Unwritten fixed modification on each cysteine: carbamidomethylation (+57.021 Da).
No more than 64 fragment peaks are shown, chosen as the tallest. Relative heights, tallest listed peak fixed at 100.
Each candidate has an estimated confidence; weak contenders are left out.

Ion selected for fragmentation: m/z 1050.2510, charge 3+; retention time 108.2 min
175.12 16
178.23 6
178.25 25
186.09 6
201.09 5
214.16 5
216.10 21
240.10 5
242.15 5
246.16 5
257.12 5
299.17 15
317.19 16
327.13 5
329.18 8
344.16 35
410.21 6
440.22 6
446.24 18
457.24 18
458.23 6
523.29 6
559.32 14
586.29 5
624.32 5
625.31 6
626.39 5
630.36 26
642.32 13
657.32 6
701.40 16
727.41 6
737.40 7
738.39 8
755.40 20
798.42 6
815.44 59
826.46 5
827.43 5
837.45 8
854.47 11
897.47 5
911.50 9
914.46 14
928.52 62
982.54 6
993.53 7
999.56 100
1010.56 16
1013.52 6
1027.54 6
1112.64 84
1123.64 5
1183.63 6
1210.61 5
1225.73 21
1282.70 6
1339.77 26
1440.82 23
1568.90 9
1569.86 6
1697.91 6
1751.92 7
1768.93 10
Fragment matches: 175.12 y1; 186.09 int. GQ; 201.09 int. AE; 214.16 int. QI-28; 216.10 b2; 242.15 int. QI; 246.16 y2; 257.12 int. QQ; 299.17 int. QIG; 317.19 y3; 327.13 b3-17; 329.18 int. TNL; 344.16 b3; 440.22 b4-17; 446.24 y4; 457.24 b4; 559.32 y5; 630.36 y6; 642.32 b6; 701.40 y7; 727.41 a7; 737.40 b7-18; 755.40 b7; 815.44 y8; 837.45 b8-17; 854.47 b8; 911.50 b9; 928.52 y9; 993.53 b10-17; 999.56 y10; 1010.56 b10; 1112.64 y11; 1225.73 y12; 1339.77 y13; 1440.82 y14; 1697.91 y16; 1751.92 y17-17
Best candidate: SQQIGQIVGVISGIAEQTNLLALNAAIEAAR
Confidence: almost certain
Modifications: none
Chemical formula: C136H234N40O45
Calculated monoisotopic mass: 3147.7252 Da
Share of listed intensity explained: 79%
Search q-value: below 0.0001
Order not shown by the fragments: S1-Q2, G5-Q6, I11-A15, E16-Q17

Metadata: The sample was sourced from Moorella thermoacetica ATCC 39073. Experimental condition: strain: ATCC 39073. The digest was prepared with trypsin. Precursors were fragmented using HCD; instrument: Orbitrap Fusion Lumos.